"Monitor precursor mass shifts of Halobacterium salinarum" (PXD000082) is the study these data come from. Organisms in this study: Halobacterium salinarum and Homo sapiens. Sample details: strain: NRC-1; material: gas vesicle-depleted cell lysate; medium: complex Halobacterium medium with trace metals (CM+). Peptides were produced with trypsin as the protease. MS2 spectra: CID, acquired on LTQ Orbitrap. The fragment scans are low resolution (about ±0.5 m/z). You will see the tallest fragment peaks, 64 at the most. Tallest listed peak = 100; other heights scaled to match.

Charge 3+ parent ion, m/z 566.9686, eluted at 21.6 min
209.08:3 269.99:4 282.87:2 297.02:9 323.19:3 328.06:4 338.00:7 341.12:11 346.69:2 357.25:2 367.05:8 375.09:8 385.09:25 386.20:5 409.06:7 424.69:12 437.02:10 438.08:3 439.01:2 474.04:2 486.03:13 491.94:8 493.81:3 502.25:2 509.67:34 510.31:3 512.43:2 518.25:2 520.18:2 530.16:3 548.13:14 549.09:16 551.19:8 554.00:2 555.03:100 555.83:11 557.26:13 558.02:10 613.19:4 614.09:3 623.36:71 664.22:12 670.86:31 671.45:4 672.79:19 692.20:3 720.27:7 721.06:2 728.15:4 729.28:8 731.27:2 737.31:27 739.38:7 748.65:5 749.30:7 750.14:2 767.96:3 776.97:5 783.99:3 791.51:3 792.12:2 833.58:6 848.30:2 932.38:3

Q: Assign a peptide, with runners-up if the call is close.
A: QPEVNIGLVGHVDHGK
Est. probability: 0.99

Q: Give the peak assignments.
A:
mz,ion
555.03,y(5)
623.36,y(12)++
509.67,y(10)++
670.86,b(13)-H2O++
737.31,y(14)++
672.79,y(13)++
557.26,y(11)-H2O++
424.69,y(8)++
555.83,y(5) iso1
341.12,y(3)
437.02,b(4)-NH3
551.19,b(5)-NH3
491.94,y(14)+++
749.30,y(7)
720.27,b(7)-H2O
209.08,b(2)-NH3
692.20,y(6)
848.30,y(8)
731.27,y(7)-H2O
750.14,y(7) iso1

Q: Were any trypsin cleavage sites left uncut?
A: Missed cleavages: none.

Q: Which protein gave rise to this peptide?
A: Translation initiation factor 2 subunit gamma (eif2g, Q9HNK9, Halobacterium salinarum), residues 7 to 22.